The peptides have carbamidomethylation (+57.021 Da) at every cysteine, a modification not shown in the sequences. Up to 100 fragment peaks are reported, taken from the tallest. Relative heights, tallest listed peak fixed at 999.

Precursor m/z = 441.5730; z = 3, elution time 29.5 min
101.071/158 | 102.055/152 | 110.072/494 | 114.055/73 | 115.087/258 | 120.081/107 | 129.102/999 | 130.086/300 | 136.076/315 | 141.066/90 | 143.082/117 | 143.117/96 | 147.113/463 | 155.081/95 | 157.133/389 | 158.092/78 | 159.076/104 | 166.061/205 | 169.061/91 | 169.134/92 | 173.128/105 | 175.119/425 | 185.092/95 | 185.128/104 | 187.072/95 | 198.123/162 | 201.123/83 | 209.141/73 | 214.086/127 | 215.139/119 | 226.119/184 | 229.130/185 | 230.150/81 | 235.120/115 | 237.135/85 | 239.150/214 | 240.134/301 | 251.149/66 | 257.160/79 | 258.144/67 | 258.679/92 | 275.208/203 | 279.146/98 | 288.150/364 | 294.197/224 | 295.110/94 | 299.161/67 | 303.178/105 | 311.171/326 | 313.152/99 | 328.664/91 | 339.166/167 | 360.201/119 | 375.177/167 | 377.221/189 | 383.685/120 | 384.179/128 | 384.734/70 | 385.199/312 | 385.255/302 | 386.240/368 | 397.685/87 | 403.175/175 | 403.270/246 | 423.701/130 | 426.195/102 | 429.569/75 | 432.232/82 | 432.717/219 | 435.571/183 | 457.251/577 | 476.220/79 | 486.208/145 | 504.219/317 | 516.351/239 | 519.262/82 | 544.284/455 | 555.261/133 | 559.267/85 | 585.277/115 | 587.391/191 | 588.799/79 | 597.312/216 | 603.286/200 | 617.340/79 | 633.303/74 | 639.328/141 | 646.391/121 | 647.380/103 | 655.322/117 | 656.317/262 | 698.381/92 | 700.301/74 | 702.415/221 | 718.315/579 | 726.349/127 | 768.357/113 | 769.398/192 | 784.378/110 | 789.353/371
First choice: EGPHTVDAIQKK [99%]
PTMs: none; Formula: C57H95N17O19; Calculated mass: 1321.6990 Da; Explained intensity: 38%; Bonds covered: 7 of 11; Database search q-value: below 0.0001; Protein's organism: Mus musculus; Neutral mass: 1321.697 Da
Peak annotations: 147.113 y1; 275.208 y2; 403.270 y3; 516.351 y4; 258.679 y4²⁺; 587.391 y5; 294.197 y5²⁺; 702.415 y6; 187.072 b2; 588.799 b11²⁺; 129.102 y1-H2O; 130.086 y1-NH3; 385.255 y3-H2O; 386.240 y3-NH3; 169.061 b2-H2O; 403.175 b4-H2O; 504.219 b5-H2O; 603.286 b6-H2O; 718.315 b7-H2O; 789.353 b8-H2O; 102.055 a1; 159.076 a2; 435.571 p-H2O³⁺; 101.071 imm(Q); 110.072 imm(H)

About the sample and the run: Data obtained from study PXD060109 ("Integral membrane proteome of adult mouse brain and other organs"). Source organism: Mus musculus. Conditions of this sample: genotype: wild type; material: skeletal muscle; extract: integral membrane fraction (carbonate-extracted); time: adult. Digestion: trypsin.